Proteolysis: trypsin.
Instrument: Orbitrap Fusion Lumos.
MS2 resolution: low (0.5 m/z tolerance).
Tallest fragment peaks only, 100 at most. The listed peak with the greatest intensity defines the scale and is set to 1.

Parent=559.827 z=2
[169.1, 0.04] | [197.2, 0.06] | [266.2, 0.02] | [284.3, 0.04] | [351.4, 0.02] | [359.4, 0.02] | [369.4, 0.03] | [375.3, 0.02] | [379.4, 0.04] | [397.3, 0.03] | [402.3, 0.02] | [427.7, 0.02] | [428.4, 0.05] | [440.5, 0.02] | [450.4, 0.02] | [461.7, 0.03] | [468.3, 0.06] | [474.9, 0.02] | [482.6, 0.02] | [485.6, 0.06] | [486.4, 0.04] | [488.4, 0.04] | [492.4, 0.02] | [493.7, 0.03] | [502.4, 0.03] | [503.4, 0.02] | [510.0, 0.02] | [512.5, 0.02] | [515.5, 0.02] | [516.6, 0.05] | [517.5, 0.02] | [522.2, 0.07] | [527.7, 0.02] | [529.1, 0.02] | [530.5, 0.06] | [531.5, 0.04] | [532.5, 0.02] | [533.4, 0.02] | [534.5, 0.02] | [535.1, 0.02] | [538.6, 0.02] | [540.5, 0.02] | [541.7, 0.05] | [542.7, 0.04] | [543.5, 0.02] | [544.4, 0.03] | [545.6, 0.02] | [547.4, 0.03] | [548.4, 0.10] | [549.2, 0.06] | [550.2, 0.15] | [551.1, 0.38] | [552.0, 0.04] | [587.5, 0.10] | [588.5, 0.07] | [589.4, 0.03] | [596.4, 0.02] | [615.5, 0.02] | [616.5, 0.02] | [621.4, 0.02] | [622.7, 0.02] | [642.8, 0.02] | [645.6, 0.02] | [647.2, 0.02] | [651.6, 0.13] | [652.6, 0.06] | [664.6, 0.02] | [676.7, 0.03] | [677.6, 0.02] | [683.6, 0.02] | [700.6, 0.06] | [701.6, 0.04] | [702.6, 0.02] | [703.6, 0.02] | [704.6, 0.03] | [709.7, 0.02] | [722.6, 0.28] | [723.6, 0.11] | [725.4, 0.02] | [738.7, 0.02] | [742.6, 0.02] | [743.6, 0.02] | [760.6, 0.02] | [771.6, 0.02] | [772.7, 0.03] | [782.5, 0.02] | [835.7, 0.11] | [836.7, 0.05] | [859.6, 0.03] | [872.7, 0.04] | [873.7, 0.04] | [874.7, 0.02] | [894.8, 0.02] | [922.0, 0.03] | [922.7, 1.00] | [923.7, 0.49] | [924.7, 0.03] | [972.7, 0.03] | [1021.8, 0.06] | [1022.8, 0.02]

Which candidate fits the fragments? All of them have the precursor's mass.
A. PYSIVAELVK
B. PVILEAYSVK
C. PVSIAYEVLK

The answer is PVSIAYEVLK, option C.

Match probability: 99%
Fragment matches:
b2	197.2
b3	284.3
y3	359.4
a4	369.4
b4-H2O	379.4
b4	397.3
b5-H2O	450.4
y4	488.4
parent-H2O(2+)	551.1
y5	651.6
y5+i	652.6
y6-H2O	704.6
y6	722.6
y6+i	723.6
b7	760.6
y7	835.7
y7+i	836.7
b8	859.6
y8	922.7
y8+i	923.7
b9	972.7
y9	1021.8
y9+i	1022.8